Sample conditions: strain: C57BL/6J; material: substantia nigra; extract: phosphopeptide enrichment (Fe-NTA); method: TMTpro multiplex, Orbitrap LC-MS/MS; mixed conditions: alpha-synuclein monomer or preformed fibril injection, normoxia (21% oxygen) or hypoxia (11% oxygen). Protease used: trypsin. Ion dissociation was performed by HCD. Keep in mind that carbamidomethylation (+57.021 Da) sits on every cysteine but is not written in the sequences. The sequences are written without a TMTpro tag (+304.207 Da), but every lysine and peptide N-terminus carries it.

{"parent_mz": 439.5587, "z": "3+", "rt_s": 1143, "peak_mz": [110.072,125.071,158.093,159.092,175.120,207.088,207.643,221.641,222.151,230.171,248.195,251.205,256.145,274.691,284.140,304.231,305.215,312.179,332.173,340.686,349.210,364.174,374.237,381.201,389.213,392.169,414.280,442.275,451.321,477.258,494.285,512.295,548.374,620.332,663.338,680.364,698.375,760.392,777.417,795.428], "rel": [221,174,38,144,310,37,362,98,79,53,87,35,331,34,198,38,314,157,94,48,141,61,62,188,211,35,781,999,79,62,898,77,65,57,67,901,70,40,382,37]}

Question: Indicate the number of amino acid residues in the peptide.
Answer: Number of residues: 7.

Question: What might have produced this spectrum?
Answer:
#1 HPWIS[+79.9663]HR - 99%

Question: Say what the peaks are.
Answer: y1+ at 175.120, y2+ at 312.179, b1+ at 442.275, b1++ at 221.641, y1-NH3+ at 158.093, y3-H3PO4+ at 381.201, y4-H3PO4+ at 494.285, y5-H3PO4+ at 680.364, y5-H3PO4++ at 340.686, y6-H3PO4+ at 777.417, y6-H3PO4++ at 389.213, a1+ at 414.280, int(PW-CO) at 256.145, int(PW) at 284.140, imm. H at 110.072, imm. W at 159.092, whole tag at 305.215

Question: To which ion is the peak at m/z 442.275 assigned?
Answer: The signal at m/z 442.275 corresponds to b1+, namely the first residue (H), charge 1+.

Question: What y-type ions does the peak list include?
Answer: y1 and y2.

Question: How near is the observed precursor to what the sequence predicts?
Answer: Referenced to the computed m/z of 439.5577, the error is +2.4 ppm.

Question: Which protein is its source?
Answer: Calcium/calmodulin-dependent protein kinase type II subunit alpha (Camk2a, P11798), residues 268 to 274.